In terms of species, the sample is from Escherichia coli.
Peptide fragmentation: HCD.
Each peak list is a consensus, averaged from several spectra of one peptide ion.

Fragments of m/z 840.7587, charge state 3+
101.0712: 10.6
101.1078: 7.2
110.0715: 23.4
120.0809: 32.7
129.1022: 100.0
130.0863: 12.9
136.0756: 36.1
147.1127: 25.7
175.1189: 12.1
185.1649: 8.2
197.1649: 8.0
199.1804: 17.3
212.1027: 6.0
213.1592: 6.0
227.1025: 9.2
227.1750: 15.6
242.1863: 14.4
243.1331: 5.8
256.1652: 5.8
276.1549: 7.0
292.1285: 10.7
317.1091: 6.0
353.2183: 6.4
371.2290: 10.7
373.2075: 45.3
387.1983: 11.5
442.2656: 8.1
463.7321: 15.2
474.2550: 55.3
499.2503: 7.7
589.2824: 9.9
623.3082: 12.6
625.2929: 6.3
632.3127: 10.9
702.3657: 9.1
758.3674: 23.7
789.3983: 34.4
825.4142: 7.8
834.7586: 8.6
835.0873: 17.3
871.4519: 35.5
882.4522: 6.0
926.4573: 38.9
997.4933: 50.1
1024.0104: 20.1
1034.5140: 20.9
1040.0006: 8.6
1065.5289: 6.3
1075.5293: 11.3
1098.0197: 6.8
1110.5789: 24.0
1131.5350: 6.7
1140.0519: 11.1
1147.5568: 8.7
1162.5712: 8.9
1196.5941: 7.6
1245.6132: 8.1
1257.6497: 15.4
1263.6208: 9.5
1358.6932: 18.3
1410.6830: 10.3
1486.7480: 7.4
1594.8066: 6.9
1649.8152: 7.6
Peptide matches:
1. KLEASNDIYQTFIAHSIDTPEK - confident, 99%
Mods: none
Molecular formula: C112H174N28O38
Bonds covered: 19 of 21
Protein: Cytochrome c-type protein TorC (torC, P33226)
Taxon: Escherichia coli
What each peak is:
| m/z | ion |
|---|---|
| 129.1022 | y1-H2O |
| 474.2550 | y4 |
| 997.4933 | y9 |
| 373.2075 | y3 |
| 926.4573 | y8 |
| 136.0756 | immonium Y |
| 871.4519 | b8 |
| 789.3983 | y7 |
| 120.0809 | immonium F |
| 147.1127 | y1 |
| 1110.5789 | y10 |
| 758.3674 | b7 |
| 110.0715 | immonium H |
| 1034.5140 | b9 |
| 1024.0104 | b18++ |
| 1358.6932 | y12 |
| 835.0873 | prec-NH3+++ |
| 1257.6497 | y11 |
| 463.7321 | y8++ |
| 242.1863 | b2 |
| 130.0863 | y1-NH3 |
| 623.3082 | b11-H2O++ |
| 1075.5293 | y19++ |
| 1140.0519 | y20++ |
| 632.3127 | b11++ |
| 371.2290 | b3 |
| 292.1285 | int(YQ) |
| 101.0712 | immonium Q |
| 1410.6830 | b12 |
| 589.2824 | y5 |
| 1263.6208 | b11 |
| 227.1025 | int(PE) |
| 702.3657 | y6 |
| 1162.5712 | b10 |
| 1040.0006 | y18++ |
| 834.7586 | prec-H2O+++ |
| 1245.6132 | b11-H2O |
| 442.2656 | b4 |
| 825.4142 | y14++ |
| 499.2503 | y9++ |
| 1196.5941 | y21++ |
| 1649.8152 | y14 |
| 1486.7480 | y13 |
| 101.1078 | a1 |
| 276.1549 | y2 |
| 1594.8066 | b14 |
| 1131.5350 | y20-NH3++ |
| 353.2183 | b3-H2O |
| 1065.5289 | b19-H2O++ |
| 317.1091 | int(SND) |
| 243.1331 | int(LE) |